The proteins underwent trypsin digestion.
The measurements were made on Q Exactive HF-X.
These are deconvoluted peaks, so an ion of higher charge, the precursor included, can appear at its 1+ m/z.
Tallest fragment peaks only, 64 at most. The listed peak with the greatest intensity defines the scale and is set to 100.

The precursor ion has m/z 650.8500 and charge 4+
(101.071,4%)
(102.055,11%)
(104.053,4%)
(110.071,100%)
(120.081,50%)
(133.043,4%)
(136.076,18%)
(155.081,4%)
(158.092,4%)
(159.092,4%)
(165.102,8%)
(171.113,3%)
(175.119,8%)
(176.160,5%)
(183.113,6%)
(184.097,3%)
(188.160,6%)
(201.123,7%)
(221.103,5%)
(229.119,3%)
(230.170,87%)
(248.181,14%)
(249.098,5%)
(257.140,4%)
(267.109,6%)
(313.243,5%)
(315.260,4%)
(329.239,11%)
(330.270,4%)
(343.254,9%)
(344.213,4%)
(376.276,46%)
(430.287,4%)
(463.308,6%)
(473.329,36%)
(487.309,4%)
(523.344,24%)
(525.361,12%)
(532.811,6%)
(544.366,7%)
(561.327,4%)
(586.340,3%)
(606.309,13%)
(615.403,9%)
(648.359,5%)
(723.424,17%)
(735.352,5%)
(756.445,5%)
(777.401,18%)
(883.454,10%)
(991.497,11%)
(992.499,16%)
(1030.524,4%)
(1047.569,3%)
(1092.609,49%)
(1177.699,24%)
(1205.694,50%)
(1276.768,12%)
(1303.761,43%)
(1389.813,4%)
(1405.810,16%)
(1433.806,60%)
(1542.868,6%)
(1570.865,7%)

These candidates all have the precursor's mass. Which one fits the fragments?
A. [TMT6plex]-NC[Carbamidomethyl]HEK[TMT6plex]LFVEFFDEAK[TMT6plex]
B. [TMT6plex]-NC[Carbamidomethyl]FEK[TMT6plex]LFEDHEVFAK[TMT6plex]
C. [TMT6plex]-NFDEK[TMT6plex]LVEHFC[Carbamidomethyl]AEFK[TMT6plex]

(C)
Matched b and y ion counts: 2 for A, 2 for B and 12 for C.

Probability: 99%
Matched peaks: E immonium 102.055, H immonium 110.071, F immonium 120.081, C(cam) immonium 133.043, internal-VE-28 201.123, internal-VE 229.119, cleaved tag 230.170, internal-EH-18 249.098, internal-EH 267.109, b1 344.213, y1 376.276, internal-EK[TMT6plex] 487.309, y2 523.344, b3 606.309, y4 723.424, b4 735.352, y5 883.454, y6 1030.524, b5 1092.609, a6 1177.699, b6 1205.694, a8 1405.810, b8 1433.806, a9 1542.868, b9 1570.865